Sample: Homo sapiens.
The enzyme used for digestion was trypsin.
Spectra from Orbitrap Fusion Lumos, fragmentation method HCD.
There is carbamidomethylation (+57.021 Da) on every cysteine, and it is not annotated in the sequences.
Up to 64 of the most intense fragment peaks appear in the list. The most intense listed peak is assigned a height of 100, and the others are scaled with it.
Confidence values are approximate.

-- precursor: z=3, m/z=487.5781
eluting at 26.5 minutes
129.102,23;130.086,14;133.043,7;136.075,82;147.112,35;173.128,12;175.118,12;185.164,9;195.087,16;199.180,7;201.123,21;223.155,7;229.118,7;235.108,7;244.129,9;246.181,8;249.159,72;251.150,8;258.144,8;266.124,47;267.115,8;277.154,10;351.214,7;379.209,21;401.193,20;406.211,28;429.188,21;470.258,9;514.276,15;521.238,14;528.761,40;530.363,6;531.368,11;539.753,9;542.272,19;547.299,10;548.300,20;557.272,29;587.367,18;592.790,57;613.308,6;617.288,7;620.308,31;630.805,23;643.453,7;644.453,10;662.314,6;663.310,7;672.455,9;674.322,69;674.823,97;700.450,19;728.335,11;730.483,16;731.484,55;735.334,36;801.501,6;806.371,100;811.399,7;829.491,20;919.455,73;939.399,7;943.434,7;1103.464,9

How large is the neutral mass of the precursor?
M = (m/z − 1.00728) × 3 = 1459.712 Da.

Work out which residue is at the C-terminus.
It is lysine (K).

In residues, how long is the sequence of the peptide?
A total of 13 residues.

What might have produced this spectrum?
IYAGHLADVDCVK, confident

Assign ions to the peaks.
147.112 y1, 246.181 y2, 406.211 y3, 521.238 y4, 620.308 y5, 735.334 y6, 806.371 y7, 919.455 y8, 528.761 y9++, 557.272 y10++, 592.790 y11++, 674.322 y12++, 277.154 b2, 542.272 b5, 129.102 y1-H2O, 130.086 y1-NH3, 249.159 a2, 514.276 a5, 195.087 internal-GH, 223.155 internal-HL-CO, 235.108 internal-YA, 251.150 internal-HL, 266.124 internal-AGH, 379.209 internal-AGHL, 429.188 internal-YAGH, 133.043 C(cam) immonium, 136.075 Y immonium, 674.823 y12++ 13C
Probable co-eluting peptide: SGVSLAALKK [z=2] - 244.129 b3, 530.363 y5, 643.453 y6, 730.483 y7